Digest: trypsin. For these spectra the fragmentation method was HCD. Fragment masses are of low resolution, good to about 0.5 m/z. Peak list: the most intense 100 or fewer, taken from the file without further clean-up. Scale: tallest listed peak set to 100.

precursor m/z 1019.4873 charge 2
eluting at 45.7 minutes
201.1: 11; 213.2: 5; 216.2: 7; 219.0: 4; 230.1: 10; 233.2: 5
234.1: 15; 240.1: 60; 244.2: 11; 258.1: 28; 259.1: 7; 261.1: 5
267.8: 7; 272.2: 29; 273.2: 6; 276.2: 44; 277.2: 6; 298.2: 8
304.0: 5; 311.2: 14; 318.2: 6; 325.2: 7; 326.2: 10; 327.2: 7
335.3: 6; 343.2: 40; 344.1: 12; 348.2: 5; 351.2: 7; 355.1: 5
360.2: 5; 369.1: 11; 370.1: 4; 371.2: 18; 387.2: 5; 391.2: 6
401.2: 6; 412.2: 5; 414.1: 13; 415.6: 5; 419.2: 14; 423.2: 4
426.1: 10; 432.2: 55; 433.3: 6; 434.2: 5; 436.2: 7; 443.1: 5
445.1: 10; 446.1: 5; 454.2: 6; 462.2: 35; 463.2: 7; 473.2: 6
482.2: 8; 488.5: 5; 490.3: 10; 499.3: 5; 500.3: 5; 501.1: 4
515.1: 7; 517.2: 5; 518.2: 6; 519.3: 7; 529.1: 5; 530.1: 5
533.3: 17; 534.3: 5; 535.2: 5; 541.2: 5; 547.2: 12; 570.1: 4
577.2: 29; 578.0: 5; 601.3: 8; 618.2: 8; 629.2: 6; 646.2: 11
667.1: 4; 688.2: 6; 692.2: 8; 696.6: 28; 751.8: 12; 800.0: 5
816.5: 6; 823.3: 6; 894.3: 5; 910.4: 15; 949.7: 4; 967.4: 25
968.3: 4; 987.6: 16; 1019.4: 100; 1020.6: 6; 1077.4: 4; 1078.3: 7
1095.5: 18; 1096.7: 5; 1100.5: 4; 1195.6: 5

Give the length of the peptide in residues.
It contains 17 residues.

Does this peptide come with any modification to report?
Yes, the peptide bears oxidation on M2.

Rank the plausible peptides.
YM[Oxidation]TFFHDGLTIYTPTSK, near certain, 99%

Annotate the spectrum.
ion	m/z
y4	432.2
y6	696.6
y5	533.3
y2	234.1
y8	910.4
b2	311.2
b5-H2O	688.2
y3	335.3
y3-NH3	318.2
y4 M+1	433.3
y11	1195.6
b4-H2O	541.2
b3	412.2
y5 M+1	534.3
y12²⁺	667.1
a9	1100.5

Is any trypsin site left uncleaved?
No site was missed.

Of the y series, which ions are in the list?
y2, y3, y4, y5, y6, y8, y11 and y12.